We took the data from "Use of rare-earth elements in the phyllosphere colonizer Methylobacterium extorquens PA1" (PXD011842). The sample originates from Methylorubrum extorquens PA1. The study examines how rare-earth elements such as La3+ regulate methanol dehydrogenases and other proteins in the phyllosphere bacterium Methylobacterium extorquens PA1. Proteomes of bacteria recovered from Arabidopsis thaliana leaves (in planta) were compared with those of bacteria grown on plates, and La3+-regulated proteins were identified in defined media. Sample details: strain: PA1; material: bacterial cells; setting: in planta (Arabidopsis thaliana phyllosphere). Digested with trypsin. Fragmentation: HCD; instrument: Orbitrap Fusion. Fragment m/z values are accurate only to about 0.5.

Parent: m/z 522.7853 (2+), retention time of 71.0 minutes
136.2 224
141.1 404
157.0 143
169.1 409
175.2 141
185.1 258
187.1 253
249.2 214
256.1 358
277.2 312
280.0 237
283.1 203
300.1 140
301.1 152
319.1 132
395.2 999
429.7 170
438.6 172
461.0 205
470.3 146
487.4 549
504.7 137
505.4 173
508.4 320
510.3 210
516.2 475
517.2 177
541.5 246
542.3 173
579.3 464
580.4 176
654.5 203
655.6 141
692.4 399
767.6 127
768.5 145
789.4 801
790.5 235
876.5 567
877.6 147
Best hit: APSPLAFWR
Certainty: 99%
Formula: C51H73N13O11; Theoretical neutral mass: 1043.5553 Da; Error: +0.8 ppm; Share of listed intensity explained: 55%; Backbone bonds with an ion: 7 of 8; Source protein: Transcriptional regulator (BK022_17330, A0A1S1P502); Protein's organism: Methylorubrum extorquens; Measured neutral mass: 1043.556 Da
Explained peaks:
ion	m/z
a2	141.1
y1-18	157.0
b2	169.1
y1	175.2
b3	256.1
y6^2+	395.2
y8^2+	487.4
y3	508.4
y4	579.3
y4 isotope	580.4
y5	692.4
y6	789.4
y6 isotope	790.5
y7	876.5
y7 isotope	877.6